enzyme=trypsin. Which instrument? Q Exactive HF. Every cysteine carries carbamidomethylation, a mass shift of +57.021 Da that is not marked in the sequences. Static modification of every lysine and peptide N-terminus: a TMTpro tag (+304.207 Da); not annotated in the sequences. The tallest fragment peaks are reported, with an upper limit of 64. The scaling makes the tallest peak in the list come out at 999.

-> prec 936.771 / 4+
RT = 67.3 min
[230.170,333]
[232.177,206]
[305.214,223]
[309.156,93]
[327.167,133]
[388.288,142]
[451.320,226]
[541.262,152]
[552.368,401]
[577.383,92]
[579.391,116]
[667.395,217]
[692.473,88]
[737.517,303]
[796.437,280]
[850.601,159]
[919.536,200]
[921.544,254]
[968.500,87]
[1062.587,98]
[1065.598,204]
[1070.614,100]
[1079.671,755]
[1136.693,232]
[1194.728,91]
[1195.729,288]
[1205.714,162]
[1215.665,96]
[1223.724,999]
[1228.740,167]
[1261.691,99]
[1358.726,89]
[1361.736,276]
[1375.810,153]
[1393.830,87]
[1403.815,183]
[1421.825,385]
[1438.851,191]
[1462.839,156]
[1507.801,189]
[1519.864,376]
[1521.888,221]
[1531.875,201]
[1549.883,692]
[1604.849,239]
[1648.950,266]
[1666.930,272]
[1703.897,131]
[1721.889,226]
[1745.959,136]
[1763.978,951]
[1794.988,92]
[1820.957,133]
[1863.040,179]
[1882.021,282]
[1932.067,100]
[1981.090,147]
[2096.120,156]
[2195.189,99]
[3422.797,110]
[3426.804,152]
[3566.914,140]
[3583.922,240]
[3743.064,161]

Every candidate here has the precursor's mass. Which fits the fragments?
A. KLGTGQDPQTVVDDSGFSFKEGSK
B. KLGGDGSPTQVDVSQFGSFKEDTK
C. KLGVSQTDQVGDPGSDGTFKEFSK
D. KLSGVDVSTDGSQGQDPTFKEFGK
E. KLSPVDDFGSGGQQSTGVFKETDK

The peptide is KLGGDGSPTQVDVSQFGSFKEDTK (B). Tally of matched b and y ions: 3 for A, 24 for B, 5 for C, 3 for D and 8 for E.

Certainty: 99%
Peak assignments:
305.21,cleaved tag
309.16,internal-PTQ-H2O
327.17,internal-PTQ
451.32,y1
541.26,internal-PTQVD
552.37,y2
667.40,y3
737.52,b1
796.44,y4
850.60,b2
1079.67,b5
1136.69,b6
1195.73,a7
1205.71,b7-H2O
1223.72,b7
1228.74,y5
1375.81,y6
1393.83,a9
1403.82,b9-H2O
1421.83,b9
1462.84,y7
1519.86,y8
1521.89,a10
1531.88,b10-H2O
1549.88,b10
1648.95,b11
1666.93,y9
1745.96,b12-H2O
1763.98,b12
1794.99,y10
1863.04,b13
1882.02,y11
1932.07,b14-H2O
1981.09,y12
2096.12,y13
2195.19,y14